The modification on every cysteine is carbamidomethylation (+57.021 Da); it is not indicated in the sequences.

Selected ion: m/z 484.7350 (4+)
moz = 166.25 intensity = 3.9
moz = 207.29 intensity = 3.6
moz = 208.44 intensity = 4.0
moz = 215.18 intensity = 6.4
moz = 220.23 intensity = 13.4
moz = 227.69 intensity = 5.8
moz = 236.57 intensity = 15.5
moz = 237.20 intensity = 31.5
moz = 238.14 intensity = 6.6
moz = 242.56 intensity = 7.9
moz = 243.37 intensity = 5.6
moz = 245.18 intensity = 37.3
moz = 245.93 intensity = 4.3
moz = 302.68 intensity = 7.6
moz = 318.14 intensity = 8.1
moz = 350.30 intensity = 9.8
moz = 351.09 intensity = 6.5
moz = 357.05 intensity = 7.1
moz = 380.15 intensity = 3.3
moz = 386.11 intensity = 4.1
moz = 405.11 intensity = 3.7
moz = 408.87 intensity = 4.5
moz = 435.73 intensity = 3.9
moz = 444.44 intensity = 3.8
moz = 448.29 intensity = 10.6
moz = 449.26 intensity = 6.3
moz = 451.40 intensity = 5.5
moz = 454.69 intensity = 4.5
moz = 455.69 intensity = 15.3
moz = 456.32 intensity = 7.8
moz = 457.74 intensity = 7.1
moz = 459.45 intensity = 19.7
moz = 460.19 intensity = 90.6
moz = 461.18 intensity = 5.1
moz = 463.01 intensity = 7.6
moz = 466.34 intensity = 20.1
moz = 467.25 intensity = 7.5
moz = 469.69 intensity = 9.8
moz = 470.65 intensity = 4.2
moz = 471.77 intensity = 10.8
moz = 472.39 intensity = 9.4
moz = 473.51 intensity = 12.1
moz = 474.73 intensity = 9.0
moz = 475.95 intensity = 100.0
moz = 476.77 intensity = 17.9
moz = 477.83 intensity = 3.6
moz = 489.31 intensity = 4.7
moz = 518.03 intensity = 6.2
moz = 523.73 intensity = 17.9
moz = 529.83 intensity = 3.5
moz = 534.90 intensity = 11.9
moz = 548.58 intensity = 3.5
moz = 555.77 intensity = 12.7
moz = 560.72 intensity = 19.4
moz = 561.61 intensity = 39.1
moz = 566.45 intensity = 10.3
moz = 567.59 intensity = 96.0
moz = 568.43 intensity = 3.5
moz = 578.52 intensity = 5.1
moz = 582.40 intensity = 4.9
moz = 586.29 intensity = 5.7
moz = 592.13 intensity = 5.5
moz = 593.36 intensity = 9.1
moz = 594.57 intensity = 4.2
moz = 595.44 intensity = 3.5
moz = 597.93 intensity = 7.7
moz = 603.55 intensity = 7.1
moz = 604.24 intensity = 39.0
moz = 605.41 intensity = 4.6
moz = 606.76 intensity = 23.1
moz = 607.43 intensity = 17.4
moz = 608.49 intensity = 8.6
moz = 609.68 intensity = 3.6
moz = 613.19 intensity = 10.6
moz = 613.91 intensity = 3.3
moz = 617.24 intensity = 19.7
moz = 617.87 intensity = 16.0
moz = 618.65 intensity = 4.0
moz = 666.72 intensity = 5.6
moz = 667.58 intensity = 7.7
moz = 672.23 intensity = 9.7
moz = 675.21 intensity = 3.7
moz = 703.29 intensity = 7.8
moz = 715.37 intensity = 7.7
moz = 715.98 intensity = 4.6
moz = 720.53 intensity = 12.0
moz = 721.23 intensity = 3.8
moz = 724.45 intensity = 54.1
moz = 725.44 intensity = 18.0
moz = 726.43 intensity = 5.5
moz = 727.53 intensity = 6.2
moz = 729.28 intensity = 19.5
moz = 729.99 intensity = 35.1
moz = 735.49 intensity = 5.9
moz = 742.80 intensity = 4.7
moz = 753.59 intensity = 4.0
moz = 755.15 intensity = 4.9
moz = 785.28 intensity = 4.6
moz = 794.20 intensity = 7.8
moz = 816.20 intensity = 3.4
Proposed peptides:
  VHLENMGSHDIVDGNHR[Label:13C(6)] | 99%
Theoretical neutral mass: 1934.9113 Da
Precursor mass error: -0.2 ppm
Matched intensity: 35%
Cleavages seen: 13 of 16
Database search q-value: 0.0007
Measured neutral mass: 1934.911 Da
Order taken from the database: G7-S8, G14-N15, H16-R17
Assignments: b2 at 237.20 | y4 2+ at 245.18 | y2 at 318.14 | b3 at 350.30 | y8 2+ at 466.34 | y4 at 489.31 | y9 2+ at 534.90 | b10 2+ at 560.72 | y15 3+ at 567.59 | b5 at 593.36 | y5 at 604.24 | y5 isotope at 605.41 | y11 2+ at 606.76 | y16 3+ at 613.19 | b11 2+ at 617.24 | y12 2+ at 672.23 | y13-H2O 2+ at 720.53 | b6 or b13 2+ at 724.45 | y13 2+ at 729.28

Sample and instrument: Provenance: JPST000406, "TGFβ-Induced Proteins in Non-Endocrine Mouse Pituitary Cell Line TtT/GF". Sample from Mus musculus. The sample: strain: TtT/GF; material: cultured cells; silac mix: vehicle (light) and SB431542 TGFβ receptor I inhibitor (heavy); fraction: fraction 12. For digestion, trypsin was used. These spectra were measured on LTQ Orbitrap. Expect fragment mass errors of up to 0.5 m/z.